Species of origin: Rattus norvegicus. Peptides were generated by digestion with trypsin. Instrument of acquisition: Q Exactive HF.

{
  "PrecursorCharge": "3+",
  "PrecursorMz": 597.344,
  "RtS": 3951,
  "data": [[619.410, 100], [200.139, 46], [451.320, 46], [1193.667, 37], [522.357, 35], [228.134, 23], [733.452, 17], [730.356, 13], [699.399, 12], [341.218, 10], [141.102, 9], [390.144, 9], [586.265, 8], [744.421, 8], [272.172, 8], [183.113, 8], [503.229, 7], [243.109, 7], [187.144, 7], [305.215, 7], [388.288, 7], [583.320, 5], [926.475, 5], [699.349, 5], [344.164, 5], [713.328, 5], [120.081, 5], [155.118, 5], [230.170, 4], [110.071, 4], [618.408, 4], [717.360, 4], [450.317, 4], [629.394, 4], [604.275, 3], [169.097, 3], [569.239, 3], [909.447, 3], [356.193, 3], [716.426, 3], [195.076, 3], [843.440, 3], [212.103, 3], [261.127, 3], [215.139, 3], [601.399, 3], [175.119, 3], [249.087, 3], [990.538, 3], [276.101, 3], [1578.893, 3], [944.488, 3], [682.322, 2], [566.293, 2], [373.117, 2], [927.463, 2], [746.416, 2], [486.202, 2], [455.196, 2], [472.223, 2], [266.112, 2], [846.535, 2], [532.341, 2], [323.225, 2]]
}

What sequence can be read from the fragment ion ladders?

The precursor ion (m/z 597.344, charge 3+) has a neutral mass of 1789.010 Da.

y ladder, read from the C-terminal end, beginning with water plus a proton (19.018):
y1 451.320: +432.302 = K(+304.21)
y2 522.357: +71.037 = A
y3 619.410: +97.053 = P
y4 733.452: +114.042 = N
y5 846.535: +113.083 = L/I
Step from the final y ion to the whole peptide (MH+): 943.48 = a gap (residues unknown)

b series, reading in from the N-terminus, initial value a proton (1.007):
b2 228.134: +227.127 = possibly A + R, or L/I + N, or Q + V
b3 341.218: +113.084 = L/I
b5 583.320: +242.102 = possibly N + Q
b6 730.356: +147.036 = M(+15.99)
b7 843.440: +113.084 = L/I
b8 944.488: +101.048 = T

These singly charged ions give only part of the sequence: [227.127 Da]L[242.102 Da]M(ox)LTLNPAK(tmtpro). Leu and Ile weigh the same, so both are written L.

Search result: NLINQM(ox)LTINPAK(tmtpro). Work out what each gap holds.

NL accounts for the 227.127 gap (calc. 227.127).
NQ accounts for the 242.102 gap (calc. 242.102).
The peptide's calculated mass is 1789.009 Da.

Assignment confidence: 99%
What each peak is: y3 619.410 | a2 200.139 | y1 451.320 | y2 522.357 | b2 228.134 | y4 733.452 | b6 730.356 | b3 341.218 | internal PA-CO 141.102 | internal NQM(ox) 390.144 | internal INQM(ox) 503.229 | internal NQ 243.109 | internal LT-CO 187.144 | intact tag 305.215 | b5 583.320 | b8-H2O 926.475 | b6-NH3 713.328 | internal PA 169.097 | internal INQ 356.193 | y4-NH3 716.426 | b7 843.440 | internal NP 212.103 | internal M(ox)L 261.127 | internal LT 215.139 | y3-H2O 601.399 | internal QM(ox) 276.101 | b8 944.488 | b5-NH3 566.293 | b8-NH3 927.463 | y5 846.535